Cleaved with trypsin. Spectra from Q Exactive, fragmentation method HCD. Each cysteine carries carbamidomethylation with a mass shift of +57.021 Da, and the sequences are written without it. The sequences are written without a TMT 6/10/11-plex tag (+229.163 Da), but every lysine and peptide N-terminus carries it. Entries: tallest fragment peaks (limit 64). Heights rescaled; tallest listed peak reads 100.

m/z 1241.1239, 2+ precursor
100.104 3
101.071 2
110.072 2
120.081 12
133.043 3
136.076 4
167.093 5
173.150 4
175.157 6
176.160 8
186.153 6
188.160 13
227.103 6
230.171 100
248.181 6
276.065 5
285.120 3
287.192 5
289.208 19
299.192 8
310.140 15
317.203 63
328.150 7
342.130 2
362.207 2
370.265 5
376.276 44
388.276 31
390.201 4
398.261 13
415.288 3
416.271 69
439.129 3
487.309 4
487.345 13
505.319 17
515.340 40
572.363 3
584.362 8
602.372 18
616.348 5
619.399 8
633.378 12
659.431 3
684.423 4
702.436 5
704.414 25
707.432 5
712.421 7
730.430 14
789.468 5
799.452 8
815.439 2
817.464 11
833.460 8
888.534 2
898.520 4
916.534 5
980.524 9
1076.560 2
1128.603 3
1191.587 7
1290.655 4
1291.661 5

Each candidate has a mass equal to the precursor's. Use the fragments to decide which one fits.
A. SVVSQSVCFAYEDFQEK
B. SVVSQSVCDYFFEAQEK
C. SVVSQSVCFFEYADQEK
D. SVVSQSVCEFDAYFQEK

Answer: B (SVVSQSVCDYFFEAQEK). Ion matches (b and y): 11 for A, 16 for B, 11 for C and 11 for D.

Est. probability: 0.99
Peak assignments: 376.276 -> y1 | 505.319 -> y2 | 633.378 -> y3 | 704.414 -> y4 | 833.460 -> y5 | 980.524 -> y6 | 1290.655 -> y8 | 317.203 -> b1 | 416.271 -> b2 | 515.340 -> b3 | 602.372 -> b4 | 730.430 -> b5 | 817.464 -> b6 | 916.534 -> b7 | 1076.560 -> b8 | 1191.587 -> b9 | 487.309 -> y2-H2O | 616.348 -> y3-NH3 | 398.261 -> b2-H2O | 584.362 -> b4-H2O | 712.421 -> b5-H2O | 799.452 -> b6-H2O | 898.520 -> b7-H2O | 289.208 -> a1 | 388.276 -> a2 | 487.345 -> a3 | 702.436 -> a5 | 789.468 -> a6 | 888.534 -> a7 | 276.065 -> CD internal | 439.129 -> CDY internal | 101.071 -> immonium Q | 120.081 -> immonium F | 133.043 -> immonium C(cam) | 136.076 -> immonium Y | 230.171 -> whole tag | 1291.661 -> y8 isotope